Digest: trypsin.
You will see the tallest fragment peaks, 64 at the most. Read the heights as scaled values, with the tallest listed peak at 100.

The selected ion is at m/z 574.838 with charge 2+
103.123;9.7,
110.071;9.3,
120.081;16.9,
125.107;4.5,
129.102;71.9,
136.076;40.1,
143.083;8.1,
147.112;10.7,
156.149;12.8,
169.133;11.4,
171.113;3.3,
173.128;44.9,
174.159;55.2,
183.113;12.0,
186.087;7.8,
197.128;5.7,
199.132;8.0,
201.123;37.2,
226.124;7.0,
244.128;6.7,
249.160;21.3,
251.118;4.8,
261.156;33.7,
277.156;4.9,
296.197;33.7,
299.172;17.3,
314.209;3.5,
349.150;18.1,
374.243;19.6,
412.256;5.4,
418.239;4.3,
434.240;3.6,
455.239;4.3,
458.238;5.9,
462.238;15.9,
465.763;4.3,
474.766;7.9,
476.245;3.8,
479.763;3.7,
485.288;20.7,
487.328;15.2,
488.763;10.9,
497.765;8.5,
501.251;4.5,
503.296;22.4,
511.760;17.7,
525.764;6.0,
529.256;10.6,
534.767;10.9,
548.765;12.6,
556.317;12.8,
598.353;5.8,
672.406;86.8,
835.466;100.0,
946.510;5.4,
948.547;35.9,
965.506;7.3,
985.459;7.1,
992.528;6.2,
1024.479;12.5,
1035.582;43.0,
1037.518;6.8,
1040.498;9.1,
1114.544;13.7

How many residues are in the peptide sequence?
A total of 10 residues.

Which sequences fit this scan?
LSLYGQLLNK
Confidence: 0.99

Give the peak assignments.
[(129.102, "y1-H2O"), (136.076, "Y immonium"), (147.112, "y1"), (173.128, "a2"), (183.113, "b2-H2O"), (186.087, "internal GQ"), (201.123, "b2"), (244.128, "y2-NH3"), (249.160, "internal LY-CO"), (261.156, "y2"), (277.156, "internal LY"), (296.197, "b3-H2O"), (299.172, "internal GQL"), (314.209, "b3"), (349.150, "internal YGQ"), (374.243, "y3"), (412.256, "internal GQLL"), (418.239, "y7(2+)"), (462.238, "internal LYGQ"), (487.328, "y4"), (598.353, "y5-NH3"), (672.406, "y6"), (835.466, "y7"), (948.547, "y8"), (1035.582, "y9")]

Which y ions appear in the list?
y1, y2, y3, y4, y6, y7, y8 and y9.

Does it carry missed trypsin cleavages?
It has none.